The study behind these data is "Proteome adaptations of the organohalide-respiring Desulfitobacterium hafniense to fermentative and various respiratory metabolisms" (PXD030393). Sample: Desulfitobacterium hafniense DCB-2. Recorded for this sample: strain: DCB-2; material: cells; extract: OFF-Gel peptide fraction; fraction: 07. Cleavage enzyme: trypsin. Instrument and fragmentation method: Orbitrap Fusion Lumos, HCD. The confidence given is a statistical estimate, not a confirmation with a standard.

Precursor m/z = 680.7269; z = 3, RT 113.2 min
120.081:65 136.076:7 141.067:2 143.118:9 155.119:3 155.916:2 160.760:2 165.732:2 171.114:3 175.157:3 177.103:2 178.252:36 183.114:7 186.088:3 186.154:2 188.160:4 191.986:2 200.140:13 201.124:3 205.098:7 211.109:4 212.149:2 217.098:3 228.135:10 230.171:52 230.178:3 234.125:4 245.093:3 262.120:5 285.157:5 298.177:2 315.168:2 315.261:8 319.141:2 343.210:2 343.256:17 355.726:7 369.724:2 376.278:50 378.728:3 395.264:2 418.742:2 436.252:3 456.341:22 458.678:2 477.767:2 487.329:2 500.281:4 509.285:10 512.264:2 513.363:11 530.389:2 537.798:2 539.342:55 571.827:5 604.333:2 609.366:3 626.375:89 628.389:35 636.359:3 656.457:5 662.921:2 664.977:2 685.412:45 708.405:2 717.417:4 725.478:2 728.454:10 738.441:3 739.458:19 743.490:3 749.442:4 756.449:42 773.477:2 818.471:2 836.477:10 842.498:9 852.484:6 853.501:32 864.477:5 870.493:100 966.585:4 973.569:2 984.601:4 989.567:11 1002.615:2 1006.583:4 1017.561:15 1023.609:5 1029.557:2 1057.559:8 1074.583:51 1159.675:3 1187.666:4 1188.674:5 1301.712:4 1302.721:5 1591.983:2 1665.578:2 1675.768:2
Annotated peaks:
  120.08 imm F
  136.08 imm Y
  143.12 internal LG-CO
  171.11 internal LG
  177.10 internal FG-CO
  183.11 internal LS-H2O
  186.09 internal AN
  200.14 internal IN-CO
  201.12 internal LS
  205.10 internal FG
  228.14 internal IN
  230.17 whole tag
  234.13 internal NF-CO
  262.12 internal NF
  285.16 internal GIN
  315.17 internal NLS
  315.26 a1
  319.14 internal NFG
  343.26 b1
  376.28 y1
  418.74 y5-NH3++
  456.34 b2
  513.36 b3
  539.34 y2
  626.38 y3
  628.39 b4
  685.41 b5
  728.45 a6
  738.44 b6-H2O
  739.46 y4
  756.45 b6
  836.48 y5-NH3
  842.50 a7
  852.48 b7-H2O
  853.50 y5
  870.49 b7
  966.59 y6
  989.57 a8
  1006.58 y7-NH3
  1017.56 b8
  1023.61 y7
  1057.56 b9-NH3
  1074.58 b9
  1159.68 a10
  1187.67 b10
  1188.67 b10 M+1
  1301.71 b11
  1302.72 b11 M+1
Best candidate: [TMT6plex]-LLGDGANFGINLSYK[TMT6plex]
Match probability: 99%
Molecular formula: C88[13C]8H152N20[15N]2O26; Calculated mass: 2039.1457 Da; Precursor error: +6.4 ppm; Explained intensity: 83%; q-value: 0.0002